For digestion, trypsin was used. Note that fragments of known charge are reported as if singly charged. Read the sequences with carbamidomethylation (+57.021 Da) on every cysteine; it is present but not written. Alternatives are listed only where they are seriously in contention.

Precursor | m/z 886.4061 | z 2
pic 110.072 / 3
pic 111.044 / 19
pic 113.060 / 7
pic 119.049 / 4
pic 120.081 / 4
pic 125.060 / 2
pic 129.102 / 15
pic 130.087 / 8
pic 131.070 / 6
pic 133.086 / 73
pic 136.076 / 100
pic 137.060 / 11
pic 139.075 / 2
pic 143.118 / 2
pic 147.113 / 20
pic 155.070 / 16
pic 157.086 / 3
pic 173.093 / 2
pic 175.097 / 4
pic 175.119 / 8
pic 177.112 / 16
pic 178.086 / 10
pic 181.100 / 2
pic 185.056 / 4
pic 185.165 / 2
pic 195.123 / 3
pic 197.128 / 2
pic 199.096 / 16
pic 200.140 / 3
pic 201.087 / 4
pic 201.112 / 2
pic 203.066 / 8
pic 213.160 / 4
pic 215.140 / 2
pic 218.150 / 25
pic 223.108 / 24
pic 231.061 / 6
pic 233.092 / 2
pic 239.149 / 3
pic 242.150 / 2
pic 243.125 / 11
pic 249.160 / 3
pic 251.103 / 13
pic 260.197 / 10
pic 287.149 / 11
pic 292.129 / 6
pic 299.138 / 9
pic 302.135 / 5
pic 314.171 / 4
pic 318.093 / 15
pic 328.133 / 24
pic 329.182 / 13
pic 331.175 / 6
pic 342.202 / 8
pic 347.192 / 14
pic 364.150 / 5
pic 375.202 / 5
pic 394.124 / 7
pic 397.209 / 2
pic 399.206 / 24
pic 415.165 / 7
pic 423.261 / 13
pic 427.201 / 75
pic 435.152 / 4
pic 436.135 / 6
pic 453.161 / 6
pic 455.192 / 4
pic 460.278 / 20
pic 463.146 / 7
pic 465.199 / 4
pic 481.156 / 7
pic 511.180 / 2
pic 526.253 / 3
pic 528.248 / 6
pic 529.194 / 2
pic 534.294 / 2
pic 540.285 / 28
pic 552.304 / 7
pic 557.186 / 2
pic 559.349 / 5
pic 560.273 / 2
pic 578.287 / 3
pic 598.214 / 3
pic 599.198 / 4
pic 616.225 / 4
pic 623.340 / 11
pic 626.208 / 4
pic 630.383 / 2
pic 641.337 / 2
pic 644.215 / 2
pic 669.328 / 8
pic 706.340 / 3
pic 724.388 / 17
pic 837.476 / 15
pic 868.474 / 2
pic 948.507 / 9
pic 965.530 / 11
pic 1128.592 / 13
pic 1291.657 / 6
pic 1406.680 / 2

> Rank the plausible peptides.
YSN(+0.98)DYYQLTAEYLK
Assignment confidence: 99%
Alternatives: nothing close

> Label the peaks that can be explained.
136.076  imm Y
223.108  a2
147.113  y1
724.388  y6
318.093  int(SN(+0.98)D)
837.476  y7
129.102  y1-H2O
251.103  b2
423.261  y3
1128.592  y9
965.530  y8
623.340  y5
260.197  y2
948.507  y8-NH3
130.087  y1-NH3
552.304  y4
394.124  int(N(+0.98)DY)
463.146  b4-H2O
481.156  b4
1291.657  y10
453.161  a4
302.135  int(TAE)
364.150  int(AEY)
616.225  a5
626.208  b5-H2O
455.192  int(YYQ)
465.199  int(TAEY)
233.092  b2-H2O
534.294  y4-H2O
1406.680  y11
557.186  int(N(+0.98)DYY)
644.215  b5